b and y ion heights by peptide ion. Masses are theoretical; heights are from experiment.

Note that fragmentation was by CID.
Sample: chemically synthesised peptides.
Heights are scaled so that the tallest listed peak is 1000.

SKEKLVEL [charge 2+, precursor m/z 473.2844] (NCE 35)
(216.134 320) [b(2)];(261.145 180) [y(2)];(343.216 70) [b(6)++]
(345.177 200) [b(3)];(360.213 90) [y(3)];(407.737 920) [b(7)++]
(429.768 190) [y(7)++];(586.356 180) [b(5)];(601.392 230) [y(5)]
(685.424 780) [b(6)];(730.435 1000) [y(6)];(814.467 390) [b(7)]

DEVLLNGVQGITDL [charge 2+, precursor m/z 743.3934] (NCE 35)
(245.077 122) [b(2)];(247.129 73) [y(2)];(344.145 293) [b(3)]
(348.177 293) [y(3)];(457.229 341) [b(4)];(518.282 195) [y(5)]
(570.313 659) [b(5)];(646.341 512) [y(6)];(684.356 464) [b(6)]
(802.430 464) [y(8)];(840.446 415) [b(8)];(916.473 1000) [y(9)]
(968.505 268) [b(9)];(1025.526 49) [b(10)];(1029.557 439) [y(10)]
(1138.610 732) [b(11)];(1142.642 390) [y(11)];(1239.658 220) [b(12)]
(1241.710 49) [y(12)];(1354.685 49) [b(13)]

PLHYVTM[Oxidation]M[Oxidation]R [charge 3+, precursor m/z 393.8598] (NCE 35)
(175.119 28) [y(1)];(211.144 14) [b(2)];(235.099 83) [y(3)++]
(256.137 125) [b(4)++];(285.622 208) [y(4)++];(305.671 514) [b(5)++]
(322.154 278) [y(2)];(335.157 83) [y(5)++];(348.203 264) [b(3)]
(356.195 111) [b(6)++];(416.688 111) [y(6)++];(429.713 28) [b(7)++]
(469.190 264) [y(3)];(485.218 42) [y(7)++];(503.230 14) [b(8)++]
(511.266 403) [b(4)];(541.760 139) [y(8)++];(570.237 1000) [y(4)]
(610.335 125) [b(5)];(669.306 69) [y(5)];(832.369 14) [y(6)]

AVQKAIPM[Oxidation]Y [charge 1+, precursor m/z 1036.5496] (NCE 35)
(299.171 10) [b(3)];(426.169 50) [y(3)];(427.266 40) [b(4)]
(498.303 140) [b(5)];(539.253 20) [y(4)];(611.388 1000) [b(6)]
(708.440 10) [b(7)];(738.385 20) [y(6)];(855.476 40) [b(8)]
(866.444 10) [y(7)]

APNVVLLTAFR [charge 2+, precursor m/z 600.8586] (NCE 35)
(175.119 10) [y(1)];(283.140 70) [b(3)];(322.187 100) [y(2)]
(382.208 300) [b(4)];(393.224 210) [y(3)];(410.258 50) [y(7)++]
(481.277 270) [b(5)];(494.272 430) [y(4)];(516.814 20) [y(9)++]
(565.340 330) [y(10)++];(594.361 70) [b(6)];(607.356 360) [y(5)]
(707.445 220) [b(7)];(720.440 770) [y(6)];(808.493 60) [b(8)]
(819.509 1000) [y(7)];(879.530 40) [b(9)];(918.577 120) [y(8)]
(1026.598 20) [b(10)];(1032.620 140) [y(9)]

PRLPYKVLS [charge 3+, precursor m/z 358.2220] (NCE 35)
(106.050 90) [y(1)];(127.584 10) [b(2)++];(184.126 30) [b(3)++]
(219.134 190) [y(2)];(232.653 60) [b(4)++];(254.161 140) [b(2)]
(305.184 80) [y(5)++];(314.184 1000) [b(5)++];(367.245 160) [b(3)]
(378.232 70) [b(6)++];(410.252 50) [y(7)++];(427.766 250) [b(7)++]
(446.297 220) [y(4)];(464.298 50) [b(4)];(484.308 1000) [b(8)++]
(488.303 160) [y(8)++];(609.361 200) [y(5)];(627.361 80) [b(5)]
(706.413 20) [y(6)];(755.456 50) [b(6)]

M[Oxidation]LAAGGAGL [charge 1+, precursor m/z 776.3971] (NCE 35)
(261.127 50) [b(2)];(332.164 90) [b(3)];(374.203 60) [y(5)]
(403.201 180) [b(4)];(445.241 340) [y(6)];(460.222 110) [b(5)]
(516.278 270) [y(7)];(517.244 270) [b(6)];(588.281 1000) [b(7)]
(645.302 390) [b(8)]

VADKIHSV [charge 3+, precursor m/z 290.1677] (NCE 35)
(171.113 30) [b(2)];(205.118 20) [y(2)];(332.692 20) [b(6)++]
(342.177 360) [y(3)];(349.695 130) [y(6)++];(376.208 90) [b(7)++]
(385.214 1000) [y(7)++]

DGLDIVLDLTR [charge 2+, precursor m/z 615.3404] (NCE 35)
(175.119 12) [y(1)];(276.167 93) [y(2)];(286.140 93) [b(3)]
(389.251 244) [y(3)];(401.167 256) [b(4)];(472.774 12) [y(8)++]
(504.278 512) [y(4)];(514.251 500) [b(5)];(529.316 58) [y(9)++]
(557.827 58) [y(10)++];(716.430 1000) [y(6)];(726.403 360) [b(7)]
(829.514 256) [y(7)];(841.430 70) [b(8)];(944.541 349) [y(8)]
(954.514 128) [b(9)];(1055.562 58) [b(10)]

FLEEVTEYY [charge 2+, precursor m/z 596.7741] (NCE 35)
(182.081 140) [y(1)];(261.160 30) [b(2)];(345.145 230) [y(2)]
(390.202 40) [b(3)];(474.187 110) [y(3)];(519.245 80) [b(4)]
(575.235 1000) [y(4)];(618.313 810) [b(5)];(674.303 50) [y(5)]
(719.361 150) [b(6)];(803.346 40) [y(6)];(848.404 220) [b(7)]
(932.388 10) [y(7)];(1011.467 450) [b(8)]

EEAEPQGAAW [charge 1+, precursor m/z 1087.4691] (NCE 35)
(629.304 1000) [y(6)];(684.284 60) [b(6)];(741.305 40) [b(7)]
(758.347 60) [y(7)];(812.342 490) [b(8)];(829.384 50) [y(8)]
(883.379 810) [b(9)]

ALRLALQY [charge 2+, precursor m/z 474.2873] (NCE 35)
(182.081 400) [y(1)];(185.128 20) [b(2)];(310.140 150) [y(2)]
(319.721 20) [b(6)++];(341.230 60) [b(3)];(383.750 870) [b(7)++]
(423.224 130) [y(3)];(454.314 30) [b(4)];(494.261 10) [y(4)]
(525.351 200) [b(5)];(607.345 50) [y(5)];(638.435 340) [b(6)]
(763.446 50) [y(6)];(766.493 1000) [b(7)]

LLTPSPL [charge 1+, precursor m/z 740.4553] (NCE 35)
(229.155 310) [y(2)];(316.187 50) [y(3)];(328.223 60) [b(3)]
(413.239 1000) [y(4)];(512.308 180) [b(5)];(514.287 210) [y(5)]
(609.361 20) [b(6)]

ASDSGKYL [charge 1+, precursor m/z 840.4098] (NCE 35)
(295.165 10) [y(2)];(361.135 70) [b(4)];(418.157 170) [b(5)]
(423.260 40) [y(3)];(480.282 40) [y(4)];(546.252 380) [b(6)]
(567.314 190) [y(5)];(682.341 70) [y(6)];(709.315 1000) [b(7)]